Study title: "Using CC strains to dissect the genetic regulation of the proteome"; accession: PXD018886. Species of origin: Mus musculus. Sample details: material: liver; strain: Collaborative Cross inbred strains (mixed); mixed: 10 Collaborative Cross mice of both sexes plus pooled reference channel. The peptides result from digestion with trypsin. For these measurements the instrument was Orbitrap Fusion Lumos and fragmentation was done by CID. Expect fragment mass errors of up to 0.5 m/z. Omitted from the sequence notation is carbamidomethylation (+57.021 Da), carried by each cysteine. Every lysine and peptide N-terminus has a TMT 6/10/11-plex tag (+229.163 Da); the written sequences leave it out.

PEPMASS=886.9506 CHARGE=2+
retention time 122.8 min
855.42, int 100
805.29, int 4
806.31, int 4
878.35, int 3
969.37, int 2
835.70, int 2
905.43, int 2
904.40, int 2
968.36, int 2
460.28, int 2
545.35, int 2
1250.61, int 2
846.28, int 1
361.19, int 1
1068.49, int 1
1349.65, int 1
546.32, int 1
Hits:
  MVM[Oxidation]VFDMEGLSLR, probability 85%
Share of listed intensity explained: 7% | Bond coverage: 4 of 12 | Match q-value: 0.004 | Source protein: SEC14-like protein 4 (Sec14l4, Q8R0F9) | Protein positions: 149-161 | Species: Mus musculus | Neutral mass: 1771.887 Da
Fragment matches: 545.35: y5; 805.29: y7; 361.19: b1; 460.28: b2